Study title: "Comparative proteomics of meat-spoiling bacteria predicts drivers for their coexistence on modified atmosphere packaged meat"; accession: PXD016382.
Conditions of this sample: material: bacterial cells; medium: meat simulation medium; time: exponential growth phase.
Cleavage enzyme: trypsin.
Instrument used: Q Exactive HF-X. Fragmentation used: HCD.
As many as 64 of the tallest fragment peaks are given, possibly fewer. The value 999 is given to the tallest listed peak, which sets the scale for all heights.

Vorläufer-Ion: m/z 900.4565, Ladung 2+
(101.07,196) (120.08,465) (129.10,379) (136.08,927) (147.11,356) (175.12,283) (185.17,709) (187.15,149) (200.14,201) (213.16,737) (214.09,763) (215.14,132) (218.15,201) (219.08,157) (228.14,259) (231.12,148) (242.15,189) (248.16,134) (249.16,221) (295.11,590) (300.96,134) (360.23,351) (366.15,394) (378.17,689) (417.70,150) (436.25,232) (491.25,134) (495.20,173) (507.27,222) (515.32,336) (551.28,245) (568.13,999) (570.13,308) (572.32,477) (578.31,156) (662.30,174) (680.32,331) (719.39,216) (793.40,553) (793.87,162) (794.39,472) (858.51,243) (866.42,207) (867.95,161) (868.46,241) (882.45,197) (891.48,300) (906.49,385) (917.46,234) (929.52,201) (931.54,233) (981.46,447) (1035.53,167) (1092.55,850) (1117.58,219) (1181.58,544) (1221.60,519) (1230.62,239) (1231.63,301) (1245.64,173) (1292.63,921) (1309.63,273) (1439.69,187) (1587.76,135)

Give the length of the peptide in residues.
15 residues long.

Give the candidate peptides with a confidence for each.
VDYIQSIDM(+15.99)FPQTAR
Confidence: good

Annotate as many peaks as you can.
imm Q (101.07), imm F (120.08), imm Y (136.08), y1 (175.12), b3 (378.17), b4 (491.25), y5 (572.32), y6 (719.39), y13^2 (793.40), y7 (866.42), y8-CH4SO (917.46), y8 (981.46), y10-CH4SO (1117.58), y10 (1181.58), y11-CH4SO (1245.64), y11-NH3 (1292.63), y11 (1309.63)
Probably co-isolated: VIFM(+15.99)AEGEILEDSTTK/2 at m/z 899.94, with y1 (147.11), b2 (213.16), y2 (248.16), b3 (360.23), y4 (436.25), b4 (507.27), b5 (578.31), y6 (680.32), y8 (906.49), y9 (1035.53), y10 (1092.55), y11 (1221.60)